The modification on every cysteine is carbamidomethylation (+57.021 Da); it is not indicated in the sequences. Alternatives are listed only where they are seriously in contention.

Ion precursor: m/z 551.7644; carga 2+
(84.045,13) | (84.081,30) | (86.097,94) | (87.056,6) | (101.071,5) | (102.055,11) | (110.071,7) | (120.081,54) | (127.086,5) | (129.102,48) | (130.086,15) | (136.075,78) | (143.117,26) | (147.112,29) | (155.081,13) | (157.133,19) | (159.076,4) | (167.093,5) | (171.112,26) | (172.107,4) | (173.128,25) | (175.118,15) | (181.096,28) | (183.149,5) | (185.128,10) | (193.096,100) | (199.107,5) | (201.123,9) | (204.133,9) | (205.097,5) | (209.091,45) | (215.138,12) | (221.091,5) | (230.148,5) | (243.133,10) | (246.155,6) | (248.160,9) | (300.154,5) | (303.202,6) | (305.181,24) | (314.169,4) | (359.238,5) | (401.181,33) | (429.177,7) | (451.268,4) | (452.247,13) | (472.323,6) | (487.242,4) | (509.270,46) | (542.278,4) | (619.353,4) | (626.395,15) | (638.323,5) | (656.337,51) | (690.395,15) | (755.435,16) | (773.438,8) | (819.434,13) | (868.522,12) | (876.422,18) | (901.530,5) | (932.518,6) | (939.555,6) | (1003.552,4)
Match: EPGYFGFGTK
Confidence: very strong, 99%
Modified residues: none | Molecular formula: C53H71N11O15 | Monoisotopic mass: 1101.5131 Da | Mass error: +1.0 ppm | Matched intensity: 45% | Bond coverage: 8 of 9 | Protein's organism: Phaeodactylum tricornutum
Marked peaks: 84.045 Imm-E-H2O, 84.081 Imm-K-NH3, 102.055 a1, 120.081 Imm-F, 129.102 y1-H2O, 130.086 y1-NH3, 136.075 Imm-Y, 147.112 y1, 199.107 a2, 209.091 b2-H2O, 230.148 y2-H2O, 248.160 y2, 305.181 y3, 429.177 b4-H2O, 452.247 y4, 487.242 y9++, 509.270 y5, 638.323 y6-H2O, 656.337 y6, 876.422 y8
Probable second peptide in the scan: VALEAM[Oxidation]ILAR, charge 2, m/z 551.82; its peaks: 171.112 b2, 175.118 y1, 246.155 y2, 359.238 y3, 472.323 y4, 619.353 y5, 690.395 y6, 819.434 y7, 932.518 y8, 1003.552 y9

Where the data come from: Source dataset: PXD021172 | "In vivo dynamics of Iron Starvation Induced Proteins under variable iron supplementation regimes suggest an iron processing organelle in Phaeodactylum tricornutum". organism=Phaeodactylum tricornutum. Sample details: material: cells. Digestion enzyme: trypsin. Instrument of acquisition: Q Exactive Plus.